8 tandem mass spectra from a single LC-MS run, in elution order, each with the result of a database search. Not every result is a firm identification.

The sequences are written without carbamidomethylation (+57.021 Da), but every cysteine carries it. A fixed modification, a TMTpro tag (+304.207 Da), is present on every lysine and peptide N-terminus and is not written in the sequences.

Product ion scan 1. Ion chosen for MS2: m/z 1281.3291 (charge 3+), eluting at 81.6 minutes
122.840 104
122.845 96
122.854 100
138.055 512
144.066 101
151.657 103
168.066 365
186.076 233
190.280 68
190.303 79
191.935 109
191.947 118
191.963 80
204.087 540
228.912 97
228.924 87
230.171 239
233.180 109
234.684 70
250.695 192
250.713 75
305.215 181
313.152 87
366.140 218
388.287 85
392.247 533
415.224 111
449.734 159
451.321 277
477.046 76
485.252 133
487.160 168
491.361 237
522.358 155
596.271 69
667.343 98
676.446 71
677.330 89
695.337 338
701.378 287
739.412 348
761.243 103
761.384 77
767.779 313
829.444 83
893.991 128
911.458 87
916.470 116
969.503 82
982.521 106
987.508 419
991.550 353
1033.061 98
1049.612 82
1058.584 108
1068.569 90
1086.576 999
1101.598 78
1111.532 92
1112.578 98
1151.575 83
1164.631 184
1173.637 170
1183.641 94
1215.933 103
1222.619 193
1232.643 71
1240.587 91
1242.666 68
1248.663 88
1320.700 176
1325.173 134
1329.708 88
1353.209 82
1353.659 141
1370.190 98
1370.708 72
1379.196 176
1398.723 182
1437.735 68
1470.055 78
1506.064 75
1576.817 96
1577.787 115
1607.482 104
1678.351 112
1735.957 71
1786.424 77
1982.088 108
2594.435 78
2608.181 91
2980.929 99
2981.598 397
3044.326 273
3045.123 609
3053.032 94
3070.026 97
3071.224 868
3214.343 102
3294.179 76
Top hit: SPPDQSAVPNTPPST(ph)PVKLEEAGDGCAK
Assignment confidence: 90%
Could also be: SPPDQSAVPNTPPS(ph)TPVKLEEAGDGCAK (5%)
Localization is not certain.
PTMs: phosphorylation on T15 | Precursor error: +5.9 ppm | Matched intensity: 35% | Bond coverage: 16 of 27 | Residues whose order the peaks leave open: P2-D4, N10-T11, P12-T15, P16-K18, E21-A22, G23-D24, G25-C26
Fragment annotation under the best match:
  451.321 y1
  522.358 y2
  739.412 y4
  911.458 y6
  1111.532 y8
  1240.587 y9
  1353.659 y10
  677.330 y10²⁺
  1982.088 y13
  991.550 y13²⁺
  1222.619 y17²⁺
  392.247 b1
  701.378 b4
  829.444 b5
  916.470 b6
  987.508 b7
  1086.576 b8
  1183.641 b9
  1398.723 b11
  1033.061 y14-H3PO4²⁺
  1173.637 y17-H3PO4²⁺
  1329.708 y20-H3PO4²⁺
  1370.190 y20-NH3²⁺
  969.503 b7-H2O
  1068.569 b8-H2O
  1058.584 a8
  1248.663 p-H3PO4³⁺
  313.152 int(PNT)
  596.271 int(PPDQSA)
  305.215 cleaved tag

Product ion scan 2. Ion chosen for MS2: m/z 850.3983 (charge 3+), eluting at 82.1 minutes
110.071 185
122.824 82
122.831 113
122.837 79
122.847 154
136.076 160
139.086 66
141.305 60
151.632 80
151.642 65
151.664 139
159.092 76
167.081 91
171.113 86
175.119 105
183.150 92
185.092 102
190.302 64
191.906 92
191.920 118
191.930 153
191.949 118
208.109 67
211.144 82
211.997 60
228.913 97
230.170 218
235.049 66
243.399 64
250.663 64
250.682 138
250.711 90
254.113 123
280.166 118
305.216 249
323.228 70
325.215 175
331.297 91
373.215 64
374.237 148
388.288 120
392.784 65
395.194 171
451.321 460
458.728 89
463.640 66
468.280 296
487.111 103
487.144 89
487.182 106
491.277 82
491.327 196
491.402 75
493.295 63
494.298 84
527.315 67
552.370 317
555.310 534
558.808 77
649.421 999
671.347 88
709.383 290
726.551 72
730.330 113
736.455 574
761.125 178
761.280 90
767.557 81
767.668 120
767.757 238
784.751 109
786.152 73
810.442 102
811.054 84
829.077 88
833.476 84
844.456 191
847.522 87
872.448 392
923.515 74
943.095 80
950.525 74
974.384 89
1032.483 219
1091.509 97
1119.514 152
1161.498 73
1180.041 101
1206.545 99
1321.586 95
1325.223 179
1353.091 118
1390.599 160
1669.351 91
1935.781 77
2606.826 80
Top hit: YSPGYCSSDS(ph)PLDSPTK
Assignment confidence: 98%
PTMs: phosphorylation on S10 | Precursor error: +1.6 ppm | Matched intensity: 41% | Bond coverage: 11 of 16 | Residues whose order the peaks leave open: P3-G4, D9-D13
Fragment annotation:
  451.321 y1
  552.370 y2
  649.421 y3
  325.215 y3²⁺
  736.455 y4
  468.280 b1
  555.310 b2
  709.383 b4
  872.448 b5
  1032.483 b6
  1119.514 b7
  1206.545 b8
  833.476 y5-H2O
  1390.599 b10-H3PO4
  527.315 a2
  844.456 a5
  136.076 immonium Y
  305.216 cleaved tag

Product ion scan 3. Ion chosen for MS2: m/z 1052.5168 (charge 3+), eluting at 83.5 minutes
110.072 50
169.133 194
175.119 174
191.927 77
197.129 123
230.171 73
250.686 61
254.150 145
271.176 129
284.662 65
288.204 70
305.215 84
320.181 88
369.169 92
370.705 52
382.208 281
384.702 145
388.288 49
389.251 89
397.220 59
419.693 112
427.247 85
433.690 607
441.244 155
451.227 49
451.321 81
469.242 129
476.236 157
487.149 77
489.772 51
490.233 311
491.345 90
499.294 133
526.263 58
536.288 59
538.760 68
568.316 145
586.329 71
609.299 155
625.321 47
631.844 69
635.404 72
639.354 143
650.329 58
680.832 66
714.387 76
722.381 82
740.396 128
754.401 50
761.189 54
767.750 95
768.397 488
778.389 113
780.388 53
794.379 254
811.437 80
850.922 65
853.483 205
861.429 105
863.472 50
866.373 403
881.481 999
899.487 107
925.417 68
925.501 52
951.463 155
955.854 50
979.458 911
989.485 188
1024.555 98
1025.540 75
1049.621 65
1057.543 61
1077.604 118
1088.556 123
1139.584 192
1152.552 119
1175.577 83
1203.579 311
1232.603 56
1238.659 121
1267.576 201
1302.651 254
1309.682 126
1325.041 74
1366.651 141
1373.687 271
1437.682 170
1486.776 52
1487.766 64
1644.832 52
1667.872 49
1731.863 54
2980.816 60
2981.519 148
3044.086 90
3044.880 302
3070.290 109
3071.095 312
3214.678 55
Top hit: GHS(ph)AEIPVGQSGTLAVDVQM(ox)QNM(ox)TLR
Assignment confidence: 99%
PTMs: phosphorylation on S3, oxidation on M20 and oxidation on M23 | Precursor error: +5.5 ppm | Matched intensity: 70% | Bond coverage: 19 of 25 | Residues whose order the peaks leave open: G1-H2, S3-A4, S11-L14, V18-Q19
Fragment annotation:
  175.119 y1
  288.204 y2
  389.251 y3
  536.288 y4
  650.329 y5
  778.389 y6
  925.417 y7
  1152.552 y9
  1267.576 y10
  1366.651 y11
  1437.682 y12
  499.294 b2
  369.169 b4²⁺
  866.373 b5
  433.690 b5²⁺
  979.458 b6
  490.233 b6²⁺
  538.760 b7²⁺
  1175.577 b8
  1232.603 b9
  680.832 b10²⁺
  271.176 y2-NH3
  586.329 y5-CH4SO
  714.387 y6-CH4SO
  861.429 y7-CH4SO
  989.485 y8-CH4SO
  1088.556 y9-CH4SO
  1203.579 y10-CH4SO
  1302.651 y11-CH4SO
  1373.687 y12-CH4SO
  1486.776 y13-CH4SO
  1644.832 y15-CH4SO
  1731.863 y16-CH4SO
  568.316 b3-H3PO4
  284.662 b3-H3PO4²⁺
  639.354 b4-H3PO4
  320.181 b4-H3PO4²⁺
  768.397 b5-H3PO4
  384.702 b5-H3PO4²⁺
  881.481 b6-H3PO4
  441.244 b6-H3PO4²⁺
  489.772 b7-H3PO4²⁺
  1077.604 b8-H3PO4
  631.844 b10-H3PO4²⁺
  754.401 b13-H3PO4²⁺
  794.379 b13-H2O²⁺
  850.922 b14-H2O²⁺
  951.463 a6
  169.133 int(PV-CO)
  197.129 int(PV)
  254.150 int(PVG)
  382.208 int(PVGQ)
  469.242 int(PVGQS)
  526.263 int(PVGQSG)
  110.072 immonium H
  305.215 cleaved tag

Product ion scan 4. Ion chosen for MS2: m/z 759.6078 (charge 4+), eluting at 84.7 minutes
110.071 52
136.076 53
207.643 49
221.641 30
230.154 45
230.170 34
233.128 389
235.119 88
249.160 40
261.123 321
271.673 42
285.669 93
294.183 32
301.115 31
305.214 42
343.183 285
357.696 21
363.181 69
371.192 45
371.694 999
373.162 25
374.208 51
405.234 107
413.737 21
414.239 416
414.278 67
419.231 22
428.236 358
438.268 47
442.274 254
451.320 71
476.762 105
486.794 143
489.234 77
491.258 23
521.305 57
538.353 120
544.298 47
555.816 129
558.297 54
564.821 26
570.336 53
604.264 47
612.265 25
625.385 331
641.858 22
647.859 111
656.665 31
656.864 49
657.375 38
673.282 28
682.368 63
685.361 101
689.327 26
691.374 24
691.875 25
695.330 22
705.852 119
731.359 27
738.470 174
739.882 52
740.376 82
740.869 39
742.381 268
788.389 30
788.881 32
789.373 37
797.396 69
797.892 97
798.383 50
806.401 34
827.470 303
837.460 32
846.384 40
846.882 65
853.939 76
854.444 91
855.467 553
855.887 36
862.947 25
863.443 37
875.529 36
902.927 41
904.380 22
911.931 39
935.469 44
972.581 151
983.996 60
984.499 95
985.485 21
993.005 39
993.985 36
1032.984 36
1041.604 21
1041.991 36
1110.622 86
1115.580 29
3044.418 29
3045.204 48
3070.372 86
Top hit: HQDGLPYIDDS(ph)PSSS(ph)PHLSSK
Assignment confidence: 98%
PTMs: phosphorylation on S11 and phosphorylation on S15 | Precursor error: +1.6 ppm | Matched intensity: 67% | Bond coverage: 15 of 20 | Residues whose order the peaks leave open: D9-S11, P12-S15
Fragment annotation:
  451.320 y1
  538.353 y2
  625.385 y3
  738.470 y4
  875.529 y5
  438.268 y5²⁺
  972.581 y6
  486.794 y6²⁺
  705.852 y10²⁺
  904.380 y13²⁺
  442.274 b1
  221.641 b1²⁺
  570.336 b2
  285.669 b2²⁺
  685.361 b3
  343.183 b3²⁺
  742.381 b4
  371.694 b4²⁺
  855.467 b5
  428.236 b5²⁺
  476.762 b6²⁺
  1115.580 b7
  558.297 b7²⁺
  1041.604 y7-H3PO4
  521.305 y7-H3PO4²⁺
  564.821 y8-H3PO4²⁺
  656.864 y10-H3PO4²⁺
  911.931 y14-H3PO4²⁺
  1041.991 y16-H3PO4²⁺
  363.181 b4-NH3²⁺
  837.460 b5-H2O
  419.231 b5-H2O²⁺
  414.278 a1
  827.470 a5
  233.128 int(PY-CO)
  235.119 int(PH)
  261.123 int(PY)
  301.115 int(QDG)
  374.208 int(LPY)
  489.234 int(PYID)
  604.264 int(PYIDD)
  110.071 immonium H
  136.076 immonium Y
  305.214 cleaved tag

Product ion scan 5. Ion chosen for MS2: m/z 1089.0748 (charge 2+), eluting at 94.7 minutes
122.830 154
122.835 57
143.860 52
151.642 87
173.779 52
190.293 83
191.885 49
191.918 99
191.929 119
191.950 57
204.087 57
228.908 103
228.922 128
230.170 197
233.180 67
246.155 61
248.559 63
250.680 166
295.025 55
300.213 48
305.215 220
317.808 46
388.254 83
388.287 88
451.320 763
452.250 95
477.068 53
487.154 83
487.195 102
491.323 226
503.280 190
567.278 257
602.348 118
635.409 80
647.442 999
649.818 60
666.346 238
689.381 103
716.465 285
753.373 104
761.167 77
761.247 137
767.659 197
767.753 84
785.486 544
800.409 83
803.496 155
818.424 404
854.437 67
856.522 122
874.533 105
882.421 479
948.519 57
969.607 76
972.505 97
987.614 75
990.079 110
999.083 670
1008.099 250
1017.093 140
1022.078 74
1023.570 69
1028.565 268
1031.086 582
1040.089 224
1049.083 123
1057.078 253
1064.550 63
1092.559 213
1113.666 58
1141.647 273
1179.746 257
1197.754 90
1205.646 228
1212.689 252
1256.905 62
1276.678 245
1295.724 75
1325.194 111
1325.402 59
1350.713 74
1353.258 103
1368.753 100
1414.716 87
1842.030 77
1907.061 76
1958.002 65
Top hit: M(ox)DVSEPLIASS(ph)PVK
Assignment confidence: 98%
PTMs: oxidation on M1 and phosphorylation on S11 | Precursor error: +0.1 ppm | Matched intensity: 47% | Bond coverage: 10 of 13 | Residues whose order the peaks leave open: P6-L7, S10-S11, P12-V13
Fragment annotation:
  451.320 y1
  647.442 y3
  972.505 y6
  1295.724 y9
  452.250 b1
  567.278 b2
  666.346 b3
  753.373 b4
  882.421 b5
  1092.559 b7
  1205.646 b8
  1276.678 b9
  716.465 y4-H3PO4
  803.496 y5-H3PO4
  874.533 y6-H3PO4
  987.614 y7-H3PO4
  1197.754 y9-H3PO4
  503.280 b2-CH4SO
  602.348 b3-CH4SO
  689.381 b4-CH4SO
  818.424 b5-CH4SO
  1028.565 b7-CH4SO
  1141.647 b8-CH4SO
  1040.089 p-H3PO4²⁺
  1057.078 p-CH4SO²⁺
  305.215 cleaved tag

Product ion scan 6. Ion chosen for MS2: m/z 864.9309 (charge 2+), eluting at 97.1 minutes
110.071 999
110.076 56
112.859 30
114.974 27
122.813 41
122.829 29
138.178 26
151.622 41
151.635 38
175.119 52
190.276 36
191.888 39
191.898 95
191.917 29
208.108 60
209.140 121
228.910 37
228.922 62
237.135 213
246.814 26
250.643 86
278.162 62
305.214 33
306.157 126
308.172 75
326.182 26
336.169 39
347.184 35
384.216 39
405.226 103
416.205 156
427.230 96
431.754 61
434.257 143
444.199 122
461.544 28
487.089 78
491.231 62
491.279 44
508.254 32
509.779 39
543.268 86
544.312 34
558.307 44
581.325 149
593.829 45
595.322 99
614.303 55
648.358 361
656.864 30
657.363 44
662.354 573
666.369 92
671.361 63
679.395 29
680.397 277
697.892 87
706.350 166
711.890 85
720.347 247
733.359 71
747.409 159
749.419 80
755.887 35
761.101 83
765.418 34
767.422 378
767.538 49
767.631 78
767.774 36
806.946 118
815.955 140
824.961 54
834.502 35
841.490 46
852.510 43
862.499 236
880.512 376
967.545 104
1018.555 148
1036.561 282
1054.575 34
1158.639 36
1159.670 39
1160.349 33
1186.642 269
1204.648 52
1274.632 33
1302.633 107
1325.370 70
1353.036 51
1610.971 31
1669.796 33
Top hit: EFVSISS(ph)PAHVAT
Assignment confidence: 99%
PTMs: phosphorylation on S7 | Precursor error: +0.9 ppm | Matched intensity: 46% | Bond coverage: 9 of 12 | Residues whose order the peaks leave open: P8-A9, V11-T13
Fragment annotation:
  427.230 y4
  595.322 y6
  434.257 b1
  581.325 b2
  680.397 b3
  767.422 b4
  880.512 b5
  967.545 b6
  1302.633 b9
  720.347 b10²⁺
  749.419 b4-H2O
  862.499 b5-H2O
  1036.561 b7-H3PO4
  1204.648 b9-H3PO4
  671.361 b10-H3PO4²⁺
  1274.632 a9
  209.140 int(HV-CO)
  237.135 int(HV)
  306.157 int(PAH)
  308.172 int(AHV)
  405.226 int(PAHV)
  110.071 immonium H
  305.214 cleaved tag

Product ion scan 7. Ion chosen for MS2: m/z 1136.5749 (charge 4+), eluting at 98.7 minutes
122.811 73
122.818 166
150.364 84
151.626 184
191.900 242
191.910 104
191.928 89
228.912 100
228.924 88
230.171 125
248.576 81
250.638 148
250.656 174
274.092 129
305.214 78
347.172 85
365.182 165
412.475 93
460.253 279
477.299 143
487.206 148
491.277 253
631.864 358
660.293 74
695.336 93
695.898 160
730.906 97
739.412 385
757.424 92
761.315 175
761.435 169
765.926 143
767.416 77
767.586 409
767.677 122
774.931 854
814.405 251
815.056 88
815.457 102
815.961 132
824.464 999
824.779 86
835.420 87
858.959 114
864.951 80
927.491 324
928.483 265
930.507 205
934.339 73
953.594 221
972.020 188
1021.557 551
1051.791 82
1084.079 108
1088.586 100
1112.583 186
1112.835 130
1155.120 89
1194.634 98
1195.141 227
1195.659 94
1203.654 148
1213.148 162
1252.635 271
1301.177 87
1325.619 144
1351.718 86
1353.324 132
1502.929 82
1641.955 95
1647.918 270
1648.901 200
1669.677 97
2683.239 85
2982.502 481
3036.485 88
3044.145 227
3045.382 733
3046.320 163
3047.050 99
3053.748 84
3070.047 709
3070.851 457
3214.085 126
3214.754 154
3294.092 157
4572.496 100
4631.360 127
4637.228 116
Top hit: EKSPPDQSAVPNT(ph)PPST(ph)PVKLEEDLPQEPTSR
Assignment confidence: 65%
Could also be: EKSPPDQSAVPNT(ph)PPS(ph)TPVKLEEDLPQEPTSR (25%)
Localization is not certain.
Fragment annotation under the best match:
  460.253 y4
  814.405 y7
  927.491 y8
  1021.557 y15²⁺
  1252.635 y19²⁺
  835.420 y19³⁺
  953.594 b3
  477.299 b3²⁺
  631.864 b6²⁺
  695.898 b7²⁺
  739.412 b8²⁺
  774.931 b9²⁺
  1647.918 b10
  824.464 b10²⁺
  1155.120 y18-H3PO4²⁺
  1203.654 y19-H3PO4²⁺
  730.906 b8-NH3²⁺
  765.926 b9-H2O²⁺
  815.457 b10-H2O²⁺
  487.206 int(LEED)
  305.214 cleaved tag
  815.961 b10-H2O²⁺ isotope

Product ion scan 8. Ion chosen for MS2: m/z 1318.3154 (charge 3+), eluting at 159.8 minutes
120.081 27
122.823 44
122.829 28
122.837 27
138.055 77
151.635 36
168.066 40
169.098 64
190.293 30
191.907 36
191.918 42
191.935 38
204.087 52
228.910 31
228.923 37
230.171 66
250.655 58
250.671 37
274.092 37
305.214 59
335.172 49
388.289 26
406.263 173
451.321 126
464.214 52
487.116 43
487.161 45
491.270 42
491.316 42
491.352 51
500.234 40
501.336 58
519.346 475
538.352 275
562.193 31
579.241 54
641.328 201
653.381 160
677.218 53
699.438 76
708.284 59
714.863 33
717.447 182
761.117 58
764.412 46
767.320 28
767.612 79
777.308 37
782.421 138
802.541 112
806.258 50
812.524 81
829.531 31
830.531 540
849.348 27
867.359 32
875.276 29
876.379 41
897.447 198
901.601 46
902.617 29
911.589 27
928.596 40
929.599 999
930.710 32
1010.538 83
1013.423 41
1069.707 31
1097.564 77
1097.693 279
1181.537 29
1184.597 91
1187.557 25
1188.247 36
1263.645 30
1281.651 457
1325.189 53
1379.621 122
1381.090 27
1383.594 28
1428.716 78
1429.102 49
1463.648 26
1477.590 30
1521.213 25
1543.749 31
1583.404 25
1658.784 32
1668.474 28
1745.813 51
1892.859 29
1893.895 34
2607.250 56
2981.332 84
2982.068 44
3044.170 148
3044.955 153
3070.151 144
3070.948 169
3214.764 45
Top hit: TLPTLVPAPPS(ph)AEDESAFSDDFPSSLDEDSK
Assignment confidence: 45%
Could also be: TLPTLVPAPPSAEDES(ph)AFSDDFPSSLDEDSK (40%)
Localization is not certain.
Fragment annotation under the best match:
  451.321 y1
  538.352 y2
  653.381 y3
  782.421 y4
  897.447 y5
  1010.538 y6
  1097.564 y7
  1184.597 y8
  1281.651 y9
  641.328 y9²⁺
  1428.716 y10
  714.863 y10²⁺
  1543.749 y11
  1658.784 y12
  1745.813 y13
  1892.859 y14
  406.263 b1
  519.346 b2
  717.447 b4
  830.531 b5
  929.599 b6
  1097.693 b8
  764.412 y4-H2O
  1263.645 y9-H2O
  1379.621 y23-H3PO4²⁺
  1463.648 y25-H3PO4²⁺
  501.336 b2-H2O
  699.438 b4-H2O
  812.524 b5-H2O
  911.589 b6-H2O
  491.352 a2
  802.541 a5
  901.601 a6
  169.098 int(PA)
  500.234 int(PSSLD)
  562.193 int(PPS(ph)AE)
  677.218 int(PPS(ph)AED)
  120.081 immonium F
  305.214 cleaved tag

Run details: Species sampled: Mus musculus. Digest: trypsin. Run on Orbitrap Fusion, fragmented with HCD.